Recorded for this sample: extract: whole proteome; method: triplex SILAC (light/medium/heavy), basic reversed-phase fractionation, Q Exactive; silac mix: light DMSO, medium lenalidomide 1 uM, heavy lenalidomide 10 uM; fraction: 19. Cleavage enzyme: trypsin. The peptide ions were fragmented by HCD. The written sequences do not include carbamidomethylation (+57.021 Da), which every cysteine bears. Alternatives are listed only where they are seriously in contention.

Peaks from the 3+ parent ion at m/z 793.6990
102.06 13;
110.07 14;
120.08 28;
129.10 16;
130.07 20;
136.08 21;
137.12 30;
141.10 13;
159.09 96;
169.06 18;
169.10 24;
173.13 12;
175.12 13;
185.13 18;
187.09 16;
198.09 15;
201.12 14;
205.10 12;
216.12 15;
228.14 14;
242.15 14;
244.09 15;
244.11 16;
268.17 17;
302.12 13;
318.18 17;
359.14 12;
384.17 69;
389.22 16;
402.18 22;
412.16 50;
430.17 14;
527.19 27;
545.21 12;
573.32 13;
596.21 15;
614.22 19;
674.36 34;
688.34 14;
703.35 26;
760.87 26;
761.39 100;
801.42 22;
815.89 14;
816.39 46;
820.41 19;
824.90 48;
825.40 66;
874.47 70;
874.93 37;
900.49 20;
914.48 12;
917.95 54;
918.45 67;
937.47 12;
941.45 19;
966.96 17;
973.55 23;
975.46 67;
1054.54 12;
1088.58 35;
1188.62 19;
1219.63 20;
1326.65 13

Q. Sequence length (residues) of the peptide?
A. 21 residues in total.

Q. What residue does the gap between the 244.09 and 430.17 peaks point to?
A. The difference is 186.08, which corresponds to tryptophan (W), residue mass 186.08.

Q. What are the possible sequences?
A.
#1 EGGWDSVQDWMDVLSGGEKQR (prob. 99%)

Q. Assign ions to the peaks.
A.
175.12	y1
674.36	y6
761.39	y7
874.47	y8
973.55	y9
1088.58	y10
1219.63	y11
703.35	y12^2
760.87	y13^2
824.90	y14^2
917.95	y16^2
975.46	y17^2
244.09	b3
430.17	b4
545.21	b5
815.89	y14-H2O^2
816.39	y14-NH3^2
966.96	y17-NH3^2
169.06	b2-H2O
412.16	b4-H2O
527.19	b5-H2O
614.22	b6-H2O
102.06	a1
402.18	a4
173.13	LS-CO internal
201.12	LS internal
216.12	GW-CO internal
228.14	VQ internal
244.11	GW internal
302.12	WD internal
359.14	GWD internal
159.09	immonium W
825.40	y14^2 isotope
918.45	y16^2 isotope

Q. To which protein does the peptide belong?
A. ATP-binding cassette sub-family D member 3 (ABCD3, P28288), residues 558 to 578.